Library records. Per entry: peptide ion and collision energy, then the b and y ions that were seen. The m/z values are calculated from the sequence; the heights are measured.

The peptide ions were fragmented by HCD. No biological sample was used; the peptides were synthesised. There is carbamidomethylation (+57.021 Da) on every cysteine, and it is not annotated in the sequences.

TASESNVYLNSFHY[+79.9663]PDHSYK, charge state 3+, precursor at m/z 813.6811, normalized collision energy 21
147.113   0.03 <y1>
173.092   0.57 <b2>
260.124   0.12 <b3>
389.167   0.13 <b4>
534.267   0.11 <y4>
590.242   0.04 <b6>
689.310   0.05 <b7>
746.347   0.12 <y6>
875.867   0.54 <y13 2+>
925.401   0.17 <y14 2+>
982.422   0.31 <y15 2+>
1025.938   0.69 <y16 2+>
1090.460   0.18 <y17 2+>
1133.976   1.00 <y18 2+>

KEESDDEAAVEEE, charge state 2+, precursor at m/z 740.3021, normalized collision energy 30
148.060   1.00 <y1>
277.103   0.36 <y2>
406.146   0.20 <y3>
488.199   0.16 <b9 2+>
833.316   0.16 <b7>
904.353   0.34 <b8>
975.390   0.98 <b9>
1074.459   0.70 <b10>
1203.501   0.52 <b11>

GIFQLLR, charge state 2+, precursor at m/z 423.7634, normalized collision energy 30
171.113   0.10 <b2>
175.119   0.14 <y1>
288.203   0.11 <y2>
318.181   0.02 <b3>
338.711   0.07 <y5 2+>
401.287   0.39 <y3>
529.346   0.40 <y4>
676.414   1.00 <y5>

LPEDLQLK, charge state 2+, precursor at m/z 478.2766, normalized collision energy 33
147.113   0.30 <y1>
211.144   0.05 <b2>
260.197   0.11 <y2>
373.208   0.02 <y6 2+>
388.255   0.05 <y3>
421.735   1.00 <y7 2+>
455.214   0.05 <b4>
501.340   0.07 <y4>
616.366   0.24 <y5>
696.356   0.11 <b6>
745.409   0.40 <y6>
842.462   0.32 <y7>

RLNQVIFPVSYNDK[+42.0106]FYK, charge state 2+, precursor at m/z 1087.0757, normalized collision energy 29
147.113   0.13 <y1>
310.176   0.40 <y2>
384.235   0.03 <b3>
457.245   0.31 <y3>
611.362   0.16 <b5>
627.350   0.36 <y4>
724.446   0.49 <b6>
742.377   0.10 <y5>
856.420   0.12 <y6>
858.957   0.04 <b14 2+>
871.515   1.00 <b7>
932.491   0.04 <b15 2+>
1019.483   0.11 <y7>
1067.636   0.32 <b9>
1106.515   0.25 <y8>
1154.668   0.14 <b10>
1302.636   0.39 <y10>
1317.731   0.11 <b11>
1431.774   0.10 <b12>
1449.705   0.22 <y11>
1546.801   0.40 <b13>
1716.907   0.13 <b14>
1863.975   0.11 <b15>

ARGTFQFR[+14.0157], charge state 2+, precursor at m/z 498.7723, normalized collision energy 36
189.135   0.57 <y1>
228.146   0.15 <b2>
267.145   0.03 <b5 2+>
285.167   0.01 <b3>
331.174   0.04 <b6 2+>
336.203   0.12 <y2>
386.215   0.06 <b4>
463.254   0.09 <y7 2+>
464.262   0.15 <y3>
533.283   0.25 <b5>
611.330   0.26 <y4>
661.342   0.42 <b6>
712.378   0.17 <y5>
769.399   1.00 <y6>
808.410   0.13 <b7>

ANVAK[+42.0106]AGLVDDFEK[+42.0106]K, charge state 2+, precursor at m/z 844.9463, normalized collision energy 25
147.113   0.08 <y1>
186.087   0.27 <b2>
285.156   0.37 <b3>
317.218   0.15 <y2>
356.193   0.28 <b4>
446.261   0.08 <y3>
526.298   0.46 <b5>
593.329   0.09 <y4>
597.336   0.36 <b6>
654.357   0.09 <b7>
667.354   0.11 <y11 2+>
702.872   0.15 <y12 2+>
708.356   0.11 <y5>
752.406   0.12 <y13 2+>
767.441   0.15 <b8>
823.383   0.37 <y6>
866.509   0.10 <b9>
922.452   0.40 <y7>
981.536   0.01 <b10>
1035.536   0.16 <y8>
1092.557   1.00 <y9>
1096.563   0.01 <b11>
1163.594   0.93 <y10>
1243.632   0.02 <b12>
1333.700   0.30 <y11>
1372.674   0.01 <b13>
1404.737   0.21 <y12>
1503.805   0.01 <y13>
1542.780   0.02 <b14>

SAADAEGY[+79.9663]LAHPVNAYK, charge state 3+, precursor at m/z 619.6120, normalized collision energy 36
147.113   0.23 <y1>
159.076   1.00 <b2>
230.114   0.16 <b3>
310.176   0.20 <y2>
345.140   0.10 <b4>
381.213   0.10 <y3>
414.722   0.03 <y7 2+>
416.178   0.02 <b5>
495.256   0.18 <y4>
506.782   0.02 <y9 2+>
594.325   0.06 <y5>
628.297   0.04 <y10 2+>
656.808   0.26 <y11 2+>
691.377   0.87 <y6>
721.329   0.06 <y12 2+>
756.848   0.10 <y13 2+>
814.361   0.05 <y14 2+>
828.436   0.20 <y7>
899.473   0.14 <y8>
1012.557   0.12 <y9>
1255.587   0.01 <y10>
1312.609   0.08 <y11>

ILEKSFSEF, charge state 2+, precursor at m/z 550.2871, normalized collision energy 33
166.086   1.00 <y1>
227.175   0.30 <b2>
295.129   0.05 <y2>
356.218   0.05 <b3>
382.161   0.05 <y3>
484.313   0.04 <b4>
493.745   0.01 <y8 2+>
529.229   0.02 <y4>
571.345   0.06 <b5>
616.261   0.03 <y5>
718.413   0.04 <b6>
744.356   0.20 <y6>
805.445   0.07 <b7>
873.399   0.53 <y7>
934.488   0.07 <b8>
986.483   0.28 <y8>

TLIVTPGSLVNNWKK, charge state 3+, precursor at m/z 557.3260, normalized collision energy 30
147.113   0.05 <y1>
215.139   0.39 <b2>
275.208   0.03 <y2>
328.223   0.08 <b3>
494.782   0.02 <y8 2+>
523.293   0.04 <y9 2+>
571.819   1.00 <y10 2+>
575.330   0.02 <y4>
622.343   0.51 <y11 2+>
671.878   0.11 <y12 2+>
689.373   0.08 <y5>
728.420   0.15 <y13 2+>
788.441   0.08 <y6>
901.525   0.03 <y7>
988.557   0.04 <y8>
1045.579   0.08 <y9>
1142.632   0.26 <y10>
1243.679   0.07 <y11>